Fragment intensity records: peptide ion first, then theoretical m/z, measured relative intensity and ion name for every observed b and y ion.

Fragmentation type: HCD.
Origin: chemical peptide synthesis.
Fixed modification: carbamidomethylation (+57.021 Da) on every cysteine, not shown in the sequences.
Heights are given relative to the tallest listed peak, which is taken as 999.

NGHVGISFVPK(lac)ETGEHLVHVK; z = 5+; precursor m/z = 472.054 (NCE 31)
m=147.113 i=199 "y1"; m=172.072 i=22 "b2"; m=246.181 i=234 "y2"
m=309.131 i=48 "b3"; m=333.172 i=55 "b7++"; m=366.729 i=47 "y6++"
m=383.240 i=170 "y3"; m=406.706 i=40 "b8++"; m=408.199 i=114 "b4"
m=459.761 i=75 "y8++"; m=465.220 i=91 "b5"; m=482.309 i=140 "y4"
m=482.596 i=999 "y12+++"; m=499.256 i=68 "b14+++"; m=510.285 i=143 "y9++"
m=515.619 i=81 "y13+++"; m=574.807 i=63 "y10++"; m=578.305 i=158 "b6"
m=595.393 i=69 "y5"; m=665.337 i=265 "b7"; m=674.865 i=42 "y11++"
m=683.377 i=14 "y18+++"; m=723.391 i=864 "y12++"; m=732.452 i=19 "y6"
m=748.381 i=4 "b14++"; m=772.925 i=24 "y13++"; m=812.405 i=225 "b8"
m=861.494 i=26 "y7"; m=911.473 i=73 "b9"; m=918.516 i=31 "y8"
m=1019.563 i=47 "y9"; m=1105.571 i=30 "b20++"; m=1148.606 i=65 "y10"
m=1348.722 i=13 "y11"

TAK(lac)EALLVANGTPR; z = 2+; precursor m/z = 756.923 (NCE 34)
m=173.092 i=59 "b2"; m=175.119 i=94 "y1"; m=272.172 i=169 "y2"
m=373.208 i=421 "b3"; m=430.241 i=109 "y4"; m=502.251 i=141 "b4"
m=544.284 i=235 "y5"; m=573.288 i=127 "b5"; m=615.321 i=648 "y6"
m=686.372 i=85 "b6"; m=714.389 i=887 "y7"; m=799.456 i=58 "b7"
m=827.473 i=999 "y8"; m=898.524 i=10 "b8"; m=940.557 i=710 "y9"
m=1011.595 i=931 "y10"; m=1140.626 i=920 "b11"; m=1140.637 i=920 "y11"
m=1340.753 i=134 "y12"

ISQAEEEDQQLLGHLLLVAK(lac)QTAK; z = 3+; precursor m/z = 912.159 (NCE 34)
m=147.113 i=200 "y1"; m=201.123 i=226 "b2"; m=218.150 i=228 "y2"
m=319.198 i=425 "y3"; m=329.182 i=398 "b3"; m=400.219 i=379 "b4"
m=409.243 i=14 "y7++"; m=447.256 i=321 "y4"; m=529.262 i=86 "b5"
m=647.372 i=360 "y5"; m=658.304 i=27 "b6"; m=675.909 i=96 "y12++"
m=718.409 i=999 "y6"; m=732.451 i=73 "y13++"; m=787.347 i=30 "b7"
m=788.993 i=100 "y14++"; m=789.873 i=19 "b14++"; m=817.478 i=643 "y7"
m=846.415 i=16 "b15++"; m=853.022 i=87 "y15++"; m=917.051 i=121 "y16++"
m=930.562 i=706 "y8"; m=974.565 i=274 "y17++"; m=1030.432 i=17 "b9"
m=1039.086 i=389 "y18++"; m=1043.646 i=788 "y9"; m=1103.608 i=360 "y19++"
m=1156.730 i=518 "y10"; m=1158.491 i=44 "b10"; m=1168.129 i=355 "y20++"
m=1203.647 i=521 "y21++"; m=1259.163 i=151 "b22++"; m=1267.677 i=20 "y22++"
m=1271.575 i=30 "b11"; m=1293.789 i=280 "y11"; m=1294.682 i=18 "b23++"
m=1311.193 i=86 "y23++"; m=1350.810 i=883 "y12"; m=1463.894 i=457 "y13"
m=1576.979 i=177 "y14"; m=1578.740 i=19 "b14"; m=1691.823 i=24 "b15"
m=1705.037 i=65 "y15"; m=1804.908 i=17 "b16"

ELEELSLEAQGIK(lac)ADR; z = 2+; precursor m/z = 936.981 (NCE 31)
m=175.119 i=460 "y1"; m=243.134 i=557 "b2"; m=290.146 i=162 "y2"
m=361.183 i=397 "y3"; m=372.177 i=625 "b3"; m=465.754 i=7 "y8++"
m=501.219 i=388 "b4"; m=561.299 i=467 "y4"; m=614.303 i=138 "b5"
m=674.383 i=115 "y5"; m=701.335 i=119 "b6"; m=731.405 i=559 "y6"
m=751.396 i=14 "y13++"; m=814.419 i=62 "b7"; m=859.463 i=408 "y7"
m=930.500 i=841 "y8"; m=943.462 i=50 "b8"; m=1014.499 i=19 "b9"
m=1059.543 i=871 "y9"; m=1142.558 i=3 "b10"; m=1172.627 i=375 "y10"
m=1199.579 i=6 "b11"; m=1259.659 i=999 "y11"; m=1312.663 i=5 "b12"
m=1372.743 i=251 "y12"; m=1501.786 i=80 "y13"; m=1512.779 i=4 "b13"
m=1630.828 i=35 "y14"

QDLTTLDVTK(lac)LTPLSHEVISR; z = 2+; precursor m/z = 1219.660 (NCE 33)
m=175.119 i=143 "y1"; m=244.093 i=178 "b2"; m=262.151 i=97 "y2"
m=357.177 i=185 "b3"; m=375.235 i=79 "y3"; m=458.225 i=57 "b4"
m=474.303 i=137 "y4"; m=559.272 i=57 "b5"; m=569.814 i=29 "y10++"
m=603.346 i=71 "y5"; m=626.356 i=24 "y11++"; m=672.356 i=22 "b6"
m=740.405 i=95 "y6"; m=776.938 i=24 "y13++"; m=787.383 i=90 "b7"
m=827.437 i=152 "y7"; m=886.452 i=32 "b8"; m=940.521 i=50 "y8"
m=940.528 i=50 "y16++"; m=991.052 i=29 "y17++"; m=1037.574 i=999 "y9"
m=1138.621 i=566 "y10"; m=1187.615 i=25 "b10"; m=1251.706 i=508 "y11"
m=1451.822 i=265 "y12"; m=1552.869 i=538 "y13"; m=1651.938 i=185 "y14"
m=1766.965 i=262 "y15"; m=1880.049 i=93 "y16"; m=1981.096 i=53 "y17"

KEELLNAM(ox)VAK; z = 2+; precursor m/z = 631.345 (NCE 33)
m=147.113 i=784 "y1"; m=218.150 i=923 "y2"; m=258.145 i=517 "b2"
m=317.218 i=408 "y3"; m=364.203 i=57 "b6++"; m=387.187 i=226 "b3"
m=399.721 i=333 "b7++"; m=464.254 i=281 "y4"; m=473.239 i=207 "b8++"
m=500.271 i=252 "b4"; m=535.291 i=296 "y5"; m=558.292 i=50 "b10++"
m=613.356 i=317 "b5"; m=649.334 i=743 "y6"; m=727.398 i=249 "b6"
m=762.418 i=909 "y7"; m=798.436 i=477 "b7"; m=875.502 i=606 "y8"
m=945.471 i=432 "b8"; m=1004.544 i=997 "y9"; m=1044.539 i=251 "b9"
m=1115.577 i=268 "b10"; m=1133.587 i=999 "y10"

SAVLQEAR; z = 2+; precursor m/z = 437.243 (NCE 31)
m=159.076 i=555 "b2"; m=175.119 i=132 "y1"; m=246.156 i=205 "y2"
m=252.132 i=26 "y4++"; m=258.145 i=349 "b3"; m=308.674 i=82 "y5++"
m=358.208 i=71 "y6++"; m=371.229 i=44 "b4"; m=375.199 i=192 "y3"
m=499.287 i=2 "b5"; m=503.257 i=718 "y4"; m=616.341 i=999 "y5"
m=628.330 i=2 "b6"; m=715.410 i=482 "y6"; m=786.447 i=22 "y7"

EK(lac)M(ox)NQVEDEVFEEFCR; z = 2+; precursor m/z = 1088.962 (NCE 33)
m=175.119 i=825 "y1"; m=330.166 i=963 "b2"; m=477.201 i=316 "b3"
m=591.244 i=341 "b4"; m=719.303 i=180 "b5"; m=719.314 i=180 "b11++"
m=729.814 i=999 "y11++"; m=818.371 i=232 "b6"

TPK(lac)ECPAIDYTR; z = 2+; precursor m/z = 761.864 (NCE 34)
m=175.119 i=503 "y1"; m=199.108 i=77 "b2"; m=399.224 i=240 "b3"
m=439.230 i=364 "y3"; m=528.266 i=162 "b4"; m=554.257 i=148 "y4"
m=667.341 i=88 "y5"; m=835.431 i=999 "y7"

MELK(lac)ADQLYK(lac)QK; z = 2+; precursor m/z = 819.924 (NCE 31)
m=147.113 i=551 "y1"; m=261.090 i=999 "b2"; m=275.171 i=177 "y2"
m=374.174 i=197 "b3"; m=440.250 i=9 "y6++"; m=475.287 i=581 "y3"
m=533.282 i=34 "y8++"; m=574.291 i=66 "b4"; m=633.340 i=28 "y9++"
m=638.351 i=423 "y4"; m=645.328 i=127 "b5"; m=689.882 i=72 "y10++"
m=751.435 i=156 "y5"; m=754.404 i=6 "y11++"; m=879.493 i=116 "y6"
m=888.413 i=50 "b7"; m=994.520 i=191 "y7"; m=1065.557 i=534 "y8"
m=1164.561 i=52 "b9"; m=1265.674 i=169 "y9"; m=1378.758 i=130 "y10"

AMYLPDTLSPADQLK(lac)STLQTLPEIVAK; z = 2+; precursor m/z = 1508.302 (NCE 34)
m=203.085 i=579 "b2"; m=366.148 i=717 "b3"; m=656.398 i=999 "y6"
m=769.482 i=284 "y7"; m=870.529 i=317 "y8"

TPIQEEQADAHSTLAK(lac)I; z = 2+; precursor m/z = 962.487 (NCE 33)
m=199.108 i=727 "b2"; m=312.192 i=556 "b3"; m=332.218 i=999 "y2"
m=403.255 i=229 "y3"; m=440.250 i=579 "b4"; m=516.339 i=67 "y4"
m=569.293 i=400 "b5"; m=610.781 i=214 "b11++"; m=654.297 i=293 "b12++"
m=698.336 i=222 "b6"; m=704.821 i=280 "b13++"; m=761.363 i=238 "b14++"
m=796.881 i=185 "b15++"; m=826.394 i=70 "b7"; m=841.478 i=246 "y7"
m=897.431 i=230 "b8"; m=912.515 i=197 "y8"; m=1012.458 i=354 "b9"
m=1027.542 i=136 "y9"; m=1083.495 i=247 "b10"; m=1098.579 i=98 "y10"
m=1226.638 i=104 "y11"; m=1307.586 i=199 "b12"; m=1355.680 i=153 "y12"
m=1408.634 i=109 "b13"; m=1484.723 i=230 "y13"; m=1521.718 i=235 "b14"
m=1592.755 i=361 "b15"; m=1612.781 i=96 "y14"; m=1725.865 i=138 "y15"

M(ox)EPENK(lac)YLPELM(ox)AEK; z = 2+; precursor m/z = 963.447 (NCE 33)
m=147.113 i=68 "y1"; m=276.155 i=39 "y2"; m=277.085 i=186 "b2"
m=347.193 i=143 "y3"; m=374.138 i=42 "b3"; m=494.228 i=129 "y4"
m=503.181 i=42 "b4"; m=607.312 i=130 "y5"; m=617.224 i=64 "b5"
m=736.355 i=18 "y6"; m=817.340 i=59 "b6"; m=825.408 i=152 "y13++"
m=833.407 i=999 "y7"; m=946.491 i=354 "y8"; m=980.403 i=58 "b7"
m=1093.487 i=37 "b8"; m=1109.555 i=336 "y9"; m=1309.671 i=95 "y10"
m=1423.714 i=89 "y11"; m=1552.756 i=18 "y12"; m=1649.809 i=57 "y13"

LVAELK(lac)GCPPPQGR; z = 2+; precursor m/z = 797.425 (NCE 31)
m=175.119 i=164 "y1"; m=213.160 i=255 "b2"; m=232.140 i=141 "y2"
m=284.197 i=107 "b3"; m=413.239 i=421 "b4"; m=457.252 i=181 "y4"
m=520.776 i=36 "b9++"; m=526.324 i=46 "b5"; m=651.357 i=999 "y6"
m=655.830 i=26 "y11++"; m=681.858 i=86 "b12++"; m=726.440 i=31 "b6"
m=783.461 i=79 "b7"; m=868.409 i=160 "y8"; m=1068.526 i=11 "y9"